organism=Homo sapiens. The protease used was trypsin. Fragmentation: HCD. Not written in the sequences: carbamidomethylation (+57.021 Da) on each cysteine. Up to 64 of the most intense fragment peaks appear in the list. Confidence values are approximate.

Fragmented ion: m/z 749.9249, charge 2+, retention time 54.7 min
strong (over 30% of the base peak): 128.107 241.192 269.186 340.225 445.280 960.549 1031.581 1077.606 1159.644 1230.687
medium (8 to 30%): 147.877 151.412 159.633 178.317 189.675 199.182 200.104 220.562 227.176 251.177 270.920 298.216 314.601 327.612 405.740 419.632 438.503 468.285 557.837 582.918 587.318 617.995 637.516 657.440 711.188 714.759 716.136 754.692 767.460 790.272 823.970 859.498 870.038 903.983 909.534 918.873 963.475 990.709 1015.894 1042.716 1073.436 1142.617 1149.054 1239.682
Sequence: (ac)-ILAQATSDLVNAIK
Match confidence: firm
Other possibilities: n/a
Modifications: acetylation on the N-terminus
Mass error: -3.3 ppm
Cleavages seen: 8 of 13
Species: Homo sapiens
Measured neutral mass: 1497.835 Da
Order taken from the database: I1-L2, S7-D8, L9-V10, N11-A12, I13-K14
Annotation:
a2: 241.192
y10: 1031.581
y12: 1230.687
a1: 128.107
y9: 960.549
b2: 269.186
y11: 1159.644
y4: 445.280
b3: 340.225
y8: 859.498
b2-H2O: 251.177
y11-NH3: 1142.617
b4: 468.285
y6: 657.440
b12: 1239.682
AQ internal: 200.104